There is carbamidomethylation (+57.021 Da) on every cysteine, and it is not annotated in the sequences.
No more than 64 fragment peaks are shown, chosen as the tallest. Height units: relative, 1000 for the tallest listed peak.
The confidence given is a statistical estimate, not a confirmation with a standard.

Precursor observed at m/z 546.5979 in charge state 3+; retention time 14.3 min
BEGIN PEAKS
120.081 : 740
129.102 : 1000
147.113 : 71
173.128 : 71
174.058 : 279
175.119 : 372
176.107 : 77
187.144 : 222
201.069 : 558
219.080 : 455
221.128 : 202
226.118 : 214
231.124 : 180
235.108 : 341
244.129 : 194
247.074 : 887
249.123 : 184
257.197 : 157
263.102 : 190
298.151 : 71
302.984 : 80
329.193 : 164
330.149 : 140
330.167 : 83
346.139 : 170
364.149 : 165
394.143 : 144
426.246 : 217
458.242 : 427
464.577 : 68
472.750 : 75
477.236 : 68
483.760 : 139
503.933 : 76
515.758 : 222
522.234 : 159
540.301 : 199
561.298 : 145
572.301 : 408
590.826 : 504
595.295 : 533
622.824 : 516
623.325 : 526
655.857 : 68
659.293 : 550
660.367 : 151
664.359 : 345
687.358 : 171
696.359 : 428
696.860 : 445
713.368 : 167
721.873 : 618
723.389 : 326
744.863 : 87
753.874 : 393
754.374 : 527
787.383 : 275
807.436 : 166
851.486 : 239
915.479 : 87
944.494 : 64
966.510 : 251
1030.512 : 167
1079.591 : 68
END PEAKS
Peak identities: 175.119 = y1 +R, 522.234 = y4 +EM[+15.9949]A, 659.293 = y5 +H, 330.149 = y5^2, 787.383 = y6 +K, 915.479 = y7 +K, 458.242 = y7^2, 1030.512 = y8 +D, 515.758 = y8^2, 572.301 = y9^2 +L, 622.824 = y10^2 +T, 696.359 = y11^2 +F, 464.577 = y11^3, 753.874 = y12^2 +D, 247.074 = b2 +MD, 394.143 = b3 +F, 329.193 = y3-64, 595.295 = y5-64, 298.151 = y5-64^2, 723.389 = y6-64, 851.486 = y7-64, 426.246 = y7-64^2, 966.510 = y8-64, 483.760 = y8-64^2, 1079.591 = y9-64, 540.301 = y9-64^2, 590.826 = y10-64^2, 664.359 = y11-64^2, 687.358 = y11-18^2, 721.873 = y12-64^2, 744.863 = y12-18^2, 219.080 = a2, 330.167 = internal-TLD, 346.139 = internal-DFT-18, 364.149 = internal-DFT, 477.236 = internal-DFTL, 120.081 = Imm-F, 623.325 = y10^2+i, 696.860 = y11^2+i, 754.374 = y12^2+i
Shortlist:
* MDFTLDKKHEM[+15.9949]AR 0.99
PTMs: oxidation on M11
Calculated mass: 1636.7701 Da
Precursor mass error: +1.1 ppm
Explained intensity: 71%
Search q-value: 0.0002
Source protein: Acyl-CoA dehydrogenase, C-terminal domain protein (bcd, C7G575)
Protein positions: 1-13
Protein's organism: Roseburia intestinalis
Neutral mass: 1636.772 Da
Stretches of unproven order: E10-A12

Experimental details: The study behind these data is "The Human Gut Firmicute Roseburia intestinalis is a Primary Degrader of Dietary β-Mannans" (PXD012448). The sample material stems from Roseburia intestinalis L1-82. Recorded for this sample: strain: L1-82; genome: PRJNA30005; medium: YCFA with 0.5% acetylated galactoglucomannan; time: mid-exponential phase. The protein sample was treated with trypsin for digestion. Instrument = Q Exactive; fragmentation = HCD.